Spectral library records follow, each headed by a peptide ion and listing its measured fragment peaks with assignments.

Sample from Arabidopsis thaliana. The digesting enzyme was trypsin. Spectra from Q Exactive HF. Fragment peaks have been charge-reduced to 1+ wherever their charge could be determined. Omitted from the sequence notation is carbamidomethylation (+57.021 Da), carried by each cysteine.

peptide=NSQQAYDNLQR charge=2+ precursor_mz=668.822
{101.071, 339}(Q immonium) {129.066, 70} {129.102, 73} {136.076, 91}(Y immonium) {157.061, 71}
{174.087, 162}(a2+) {175.119, 229}(y1+) {185.164, 125} {202.083, 200}(b2+) {216.098, 129}(int SQ)
{240.097, 134} {253.129, 72} {257.124, 117}(int QQ) {295.104, 64} {303.176, 149}(y2+)
{311.134, 79} {312.130, 181}(b3-H2O+) {313.112, 104}(b3-NH3+) {330.141, 250}(b3+) {347.166, 62}
{416.259, 78}(y3+) {441.174, 81}(b4-NH3+) {458.199, 93}(b4+) {529.233, 71}(b5+) {530.304, 269}(y4+)
{645.329, 439}(y5+) {808.394, 784}(y6+) {879.431, 1000}(y7+) {903.445, 87} {989.469, 61}(y8-H2O+)
{990.464, 194}(y8-NH3+) {1007.490, 658}(y8+) {1066.498, 54} {1100.508, 92} {1117.536, 382}(y9-H2O+)
{1118.516, 99}(y9-NH3+) {1123.486, 57} {1135.554, 88}(y9+) {1318.615, 151} {1336.647, 525}
ID confidence: high, 90%